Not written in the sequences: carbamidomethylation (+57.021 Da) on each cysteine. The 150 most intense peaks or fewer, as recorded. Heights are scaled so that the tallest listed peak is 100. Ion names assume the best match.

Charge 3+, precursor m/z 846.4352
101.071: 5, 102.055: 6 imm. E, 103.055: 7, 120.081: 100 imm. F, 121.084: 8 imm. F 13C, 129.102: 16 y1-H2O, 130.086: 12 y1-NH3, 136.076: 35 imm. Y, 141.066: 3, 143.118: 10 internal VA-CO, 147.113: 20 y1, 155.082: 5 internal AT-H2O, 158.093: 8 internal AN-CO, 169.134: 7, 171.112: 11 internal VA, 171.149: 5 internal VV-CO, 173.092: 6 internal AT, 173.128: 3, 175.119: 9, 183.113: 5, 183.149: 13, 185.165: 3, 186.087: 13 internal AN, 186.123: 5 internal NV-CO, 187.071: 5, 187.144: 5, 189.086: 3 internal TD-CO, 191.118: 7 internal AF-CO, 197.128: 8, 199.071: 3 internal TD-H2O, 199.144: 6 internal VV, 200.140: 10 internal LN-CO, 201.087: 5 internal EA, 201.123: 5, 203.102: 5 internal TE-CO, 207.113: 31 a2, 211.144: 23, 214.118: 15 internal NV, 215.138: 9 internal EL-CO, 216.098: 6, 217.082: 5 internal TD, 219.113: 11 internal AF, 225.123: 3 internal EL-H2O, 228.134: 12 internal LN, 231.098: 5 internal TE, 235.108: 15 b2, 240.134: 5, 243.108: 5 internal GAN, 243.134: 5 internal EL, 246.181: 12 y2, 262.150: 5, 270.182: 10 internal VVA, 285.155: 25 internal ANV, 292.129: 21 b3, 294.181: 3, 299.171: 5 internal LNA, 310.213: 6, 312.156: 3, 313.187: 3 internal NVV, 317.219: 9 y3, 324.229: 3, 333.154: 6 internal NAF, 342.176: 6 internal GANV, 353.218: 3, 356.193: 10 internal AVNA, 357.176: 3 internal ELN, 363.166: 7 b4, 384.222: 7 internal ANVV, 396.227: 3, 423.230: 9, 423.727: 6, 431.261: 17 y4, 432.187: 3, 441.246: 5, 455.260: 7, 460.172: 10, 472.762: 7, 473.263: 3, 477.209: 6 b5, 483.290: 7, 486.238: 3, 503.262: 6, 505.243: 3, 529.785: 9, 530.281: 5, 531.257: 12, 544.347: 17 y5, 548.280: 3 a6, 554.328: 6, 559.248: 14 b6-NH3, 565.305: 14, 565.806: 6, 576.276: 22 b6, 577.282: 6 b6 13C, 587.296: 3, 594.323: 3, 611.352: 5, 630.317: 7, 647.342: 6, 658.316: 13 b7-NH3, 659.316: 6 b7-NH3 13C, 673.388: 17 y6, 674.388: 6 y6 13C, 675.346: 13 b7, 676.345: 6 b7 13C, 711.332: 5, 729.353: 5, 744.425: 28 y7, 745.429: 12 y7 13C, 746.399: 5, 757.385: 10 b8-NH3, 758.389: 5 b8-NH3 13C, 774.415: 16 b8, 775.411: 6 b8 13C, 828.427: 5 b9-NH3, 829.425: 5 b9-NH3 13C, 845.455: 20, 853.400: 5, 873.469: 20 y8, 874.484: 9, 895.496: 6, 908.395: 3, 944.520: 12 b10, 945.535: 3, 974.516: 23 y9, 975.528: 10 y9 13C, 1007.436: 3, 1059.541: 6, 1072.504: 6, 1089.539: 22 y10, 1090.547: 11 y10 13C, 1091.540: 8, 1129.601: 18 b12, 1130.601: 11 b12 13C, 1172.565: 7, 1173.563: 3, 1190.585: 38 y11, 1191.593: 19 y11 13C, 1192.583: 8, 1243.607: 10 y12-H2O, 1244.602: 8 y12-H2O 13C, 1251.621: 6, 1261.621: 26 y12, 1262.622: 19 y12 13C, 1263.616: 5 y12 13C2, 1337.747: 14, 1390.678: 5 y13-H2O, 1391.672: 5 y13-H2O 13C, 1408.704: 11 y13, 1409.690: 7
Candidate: AYGANVVVAVNAFATDTEAELNAVK, 99%
Mods: none | Chemical formula: C112H177N29O38 | Protein match: Formate--tetrahydrofolate ligase (LOC107830687, A0A1S4DK81) | Residues the ladder does not order: A1-Y2, A9-V10, N11-A12

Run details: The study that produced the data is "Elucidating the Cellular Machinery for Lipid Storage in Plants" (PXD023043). Taxon: Nicotiana benthamiana. Experimental condition: material: leaf GFP affinity capture eluate; extract: GFP-Trap pull-down, in-gel trypsin digest. Protease used: trypsin. Note that the instrument was Q Exactive.